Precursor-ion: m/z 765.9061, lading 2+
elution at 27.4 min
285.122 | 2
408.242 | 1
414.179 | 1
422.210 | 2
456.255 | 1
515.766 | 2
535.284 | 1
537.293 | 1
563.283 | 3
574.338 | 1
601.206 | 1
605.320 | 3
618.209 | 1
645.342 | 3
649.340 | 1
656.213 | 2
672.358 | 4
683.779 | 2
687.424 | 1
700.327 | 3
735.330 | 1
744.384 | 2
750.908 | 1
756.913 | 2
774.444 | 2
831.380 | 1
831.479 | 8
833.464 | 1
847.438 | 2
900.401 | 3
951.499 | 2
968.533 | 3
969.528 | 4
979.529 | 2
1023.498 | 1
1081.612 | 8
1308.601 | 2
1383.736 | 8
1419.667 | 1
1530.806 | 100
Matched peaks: y5 at 574.338 | y6 at 687.424 | y7 at 774.444 | y8 at 831.479 | y9 at 968.533 | y10 at 1081.612 | y14 at 1383.736 | b6 at 563.283 | y4-NH3 at 456.255 | y9-NH3 at 951.499 | precursor-H2O++ at 756.913 | precursor at 1530.806
Top candidate: FSSGAIHGSLTQGIR (0.99)
Share of listed intensity explained: 72%
Backbone bonds with an ion: 7 of 14
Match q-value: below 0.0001
Protein match: ATP-dependent RNA helicase DeaD (SAMN05444388_110135, A0A1M5SU20)
Residues: 268-282
Measured neutral mass: 1529.798 Da
Order taken from the database: S2-A5, T11-R15

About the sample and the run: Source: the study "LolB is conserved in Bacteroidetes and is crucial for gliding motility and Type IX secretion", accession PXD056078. The sample analysed here came from Flavobacterium johnsoniae. Peptides were generated by digestion with trypsin. Measurements were performed with timsTOF Pro as the instrument.